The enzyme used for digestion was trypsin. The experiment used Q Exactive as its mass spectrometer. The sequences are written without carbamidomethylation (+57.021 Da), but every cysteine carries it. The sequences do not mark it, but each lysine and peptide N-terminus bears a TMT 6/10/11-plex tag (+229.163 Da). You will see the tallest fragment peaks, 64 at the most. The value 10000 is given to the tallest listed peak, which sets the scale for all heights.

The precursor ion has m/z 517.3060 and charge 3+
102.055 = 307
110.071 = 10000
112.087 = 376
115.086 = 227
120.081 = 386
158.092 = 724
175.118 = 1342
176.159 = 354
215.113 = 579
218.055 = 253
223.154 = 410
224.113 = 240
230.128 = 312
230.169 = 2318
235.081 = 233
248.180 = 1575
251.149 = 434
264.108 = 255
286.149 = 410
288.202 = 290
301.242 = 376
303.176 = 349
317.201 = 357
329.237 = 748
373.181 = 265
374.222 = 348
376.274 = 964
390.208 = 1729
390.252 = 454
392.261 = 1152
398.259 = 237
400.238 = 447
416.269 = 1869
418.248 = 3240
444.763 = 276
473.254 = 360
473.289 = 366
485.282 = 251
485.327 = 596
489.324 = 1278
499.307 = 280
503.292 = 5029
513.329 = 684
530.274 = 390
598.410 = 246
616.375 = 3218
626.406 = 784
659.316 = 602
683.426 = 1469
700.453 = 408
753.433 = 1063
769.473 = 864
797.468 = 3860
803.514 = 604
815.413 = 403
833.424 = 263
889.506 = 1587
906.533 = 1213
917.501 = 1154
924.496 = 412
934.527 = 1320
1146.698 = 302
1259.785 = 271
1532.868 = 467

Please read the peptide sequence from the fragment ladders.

Precursor record: m/z 517.3060 | charge 3+ | neutral mass 1548.896 Da.

y ladder, read from the C-terminal end, beginning with water plus a proton (19.018):
y1 175.118: +156.100 = R
y(n) 303.176: +128.058 = perhaps Q, or A + G (order unknown)
y(n) 390.208: +87.032 = S
y(n) 503.292: +113.084 = L/I
y(n) 616.375: +113.083 = L/I
y(n) 753.433: +137.058 = H
y(n) 924.496: +171.063 = perhaps G + N (order unknown)
Remaining mass between the last y ion and MH+: 625.41 = a gap, not read here

b ions: N-terminus first, starting mass one proton (1.007):
b1 329.237: +328.230 = V with the terminal +229.16
b2 416.269: +87.032 = S
b4 626.406: +210.137 = perhaps L/I + P (order unknown)
b5 683.426: +57.020 = G
b6 797.468: +114.042 = N
b7 934.527: +137.059 = H

The steps fix VS{210.137}GNHLLS{128.058}R, where a mass stands for residues that they leave open. I and L are not distinguished.

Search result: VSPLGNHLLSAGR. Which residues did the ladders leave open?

PL accounts for the 210.137 gap (calc. 210.137).
AG accounts for the 128.058 gap (calc. 128.059).
Total: 1548.894 Da calculated, 1548.896 Da from the precursor.

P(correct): 0.99
Interpreted peaks:
175.118: y1
303.176: y3
390.208: y4
503.292: y5
616.375: y6
753.433: y7
924.496: y9
329.237: b1
416.269: b2
626.406: b4
683.426: b5
797.468: b6
934.527: b7
158.092: y1-NH3
215.113: y2-NH3
286.149: y3-NH3
373.181: y4-NH3
485.282: y5-H2O
398.259: b2-H2O
917.501: b7-NH3
301.242: a1
485.327: a3
598.410: a4
769.473: a6
906.533: a7
223.154: internal HL-CO
251.149: internal HL
110.071: immonium H
112.087: immonium R-NH3
230.169: whole tag